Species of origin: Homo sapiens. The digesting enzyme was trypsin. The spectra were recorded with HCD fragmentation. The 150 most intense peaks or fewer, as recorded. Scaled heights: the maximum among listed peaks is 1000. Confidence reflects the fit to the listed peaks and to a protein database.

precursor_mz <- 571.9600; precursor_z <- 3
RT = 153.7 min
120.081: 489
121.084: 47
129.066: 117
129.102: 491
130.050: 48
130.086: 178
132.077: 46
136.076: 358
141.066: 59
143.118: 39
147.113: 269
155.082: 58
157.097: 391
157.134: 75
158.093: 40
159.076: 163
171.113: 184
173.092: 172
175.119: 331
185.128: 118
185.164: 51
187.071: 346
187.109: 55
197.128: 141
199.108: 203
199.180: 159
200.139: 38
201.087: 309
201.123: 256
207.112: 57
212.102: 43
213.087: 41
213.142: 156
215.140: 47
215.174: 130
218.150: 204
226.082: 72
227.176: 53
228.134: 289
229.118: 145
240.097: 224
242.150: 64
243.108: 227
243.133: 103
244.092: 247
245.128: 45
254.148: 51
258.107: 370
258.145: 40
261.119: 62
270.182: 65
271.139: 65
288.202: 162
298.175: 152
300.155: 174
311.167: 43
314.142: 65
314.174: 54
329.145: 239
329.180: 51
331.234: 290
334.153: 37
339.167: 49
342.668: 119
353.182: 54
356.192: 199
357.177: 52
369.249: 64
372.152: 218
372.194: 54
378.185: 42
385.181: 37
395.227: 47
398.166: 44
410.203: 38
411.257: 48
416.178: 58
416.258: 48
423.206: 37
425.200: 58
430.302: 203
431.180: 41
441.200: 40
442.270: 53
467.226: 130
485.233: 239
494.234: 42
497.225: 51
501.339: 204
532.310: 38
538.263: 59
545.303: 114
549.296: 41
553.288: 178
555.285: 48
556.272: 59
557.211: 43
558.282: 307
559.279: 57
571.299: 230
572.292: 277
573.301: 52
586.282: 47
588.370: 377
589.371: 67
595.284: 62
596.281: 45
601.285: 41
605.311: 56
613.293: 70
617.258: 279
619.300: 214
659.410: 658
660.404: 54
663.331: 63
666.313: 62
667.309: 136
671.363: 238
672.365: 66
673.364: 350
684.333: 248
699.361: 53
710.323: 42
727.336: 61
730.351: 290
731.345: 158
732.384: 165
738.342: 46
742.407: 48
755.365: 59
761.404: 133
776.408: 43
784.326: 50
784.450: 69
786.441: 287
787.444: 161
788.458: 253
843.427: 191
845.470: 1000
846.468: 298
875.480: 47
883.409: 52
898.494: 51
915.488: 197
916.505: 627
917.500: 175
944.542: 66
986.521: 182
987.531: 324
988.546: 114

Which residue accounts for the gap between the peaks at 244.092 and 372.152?
The observed gap, 128.060, agrees with the residue mass of glutamine (Q), 128.059.

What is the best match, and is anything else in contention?
(carb)-AEQINQAAGEASAVLAK (near certain, 99%)

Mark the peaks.
845.470 y9 | 659.410 y7 | 916.505 y10 | 129.102 y1-H2O | 588.370 y6 | 258.107 int AGE | 846.468 y9 M+1 | 331.234 y3 | 147.113 y1 | 201.123 y2-NH3 | 788.458 y8 | 244.092 b2 | 329.145 int AAGE | 485.233 b4 | 240.097 int AGE-H2O | 372.152 b3 | 501.339 y5 | 218.150 y2 | 430.302 y4 | 356.192 int QIN | 130.086 y1-NH3 | 917.500 y10 M+1 | 467.226 b4-H2O | 226.082 b2-H2O | 589.371 y6 M+1 | 271.139 int QAA | 727.336 b6 | 329.180 int ASAV | 898.494 y10-H2O | 549.296 y12-H2O²⁺ | 258.145 int SAV | 200.139 y2-H2O | 385.181 int NQAA

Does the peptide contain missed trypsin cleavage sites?
Zero missed sites.